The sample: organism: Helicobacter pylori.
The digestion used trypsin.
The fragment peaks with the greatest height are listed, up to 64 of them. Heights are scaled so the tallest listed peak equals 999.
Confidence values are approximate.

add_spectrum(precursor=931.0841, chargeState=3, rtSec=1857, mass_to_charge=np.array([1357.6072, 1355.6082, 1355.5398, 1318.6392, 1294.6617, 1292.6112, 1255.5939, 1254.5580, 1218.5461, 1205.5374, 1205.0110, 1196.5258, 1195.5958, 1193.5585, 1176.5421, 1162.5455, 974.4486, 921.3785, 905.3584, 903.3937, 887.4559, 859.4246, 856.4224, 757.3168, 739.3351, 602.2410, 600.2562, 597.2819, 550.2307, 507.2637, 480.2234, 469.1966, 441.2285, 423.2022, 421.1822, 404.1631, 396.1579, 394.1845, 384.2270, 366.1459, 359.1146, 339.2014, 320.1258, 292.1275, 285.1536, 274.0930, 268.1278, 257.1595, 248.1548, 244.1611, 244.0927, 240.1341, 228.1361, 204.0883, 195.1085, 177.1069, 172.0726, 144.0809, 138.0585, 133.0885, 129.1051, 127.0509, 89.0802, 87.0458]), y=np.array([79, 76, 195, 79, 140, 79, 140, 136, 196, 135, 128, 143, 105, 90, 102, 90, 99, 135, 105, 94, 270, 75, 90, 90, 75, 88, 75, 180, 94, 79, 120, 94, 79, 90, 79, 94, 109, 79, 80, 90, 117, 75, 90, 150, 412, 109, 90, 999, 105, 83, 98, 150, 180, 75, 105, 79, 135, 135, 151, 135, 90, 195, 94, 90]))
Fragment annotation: 597.2819 [y5] | 757.3168 [y6] | 1218.5461 [y10] | 1355.6082 [y11] | 172.0726 [b1] | 285.1536 [b2] | 384.2270 [b3] | 268.1278 [b2-NH3] | 257.1595 [a2] | 244.0927 [GGE internal]
First choice: [Carbamidomethyl]-NLVGGEDFFTDLAHLNAYC[Carbamidomethyl]YDATK (0.40)
Observed mass: 2790.230 Da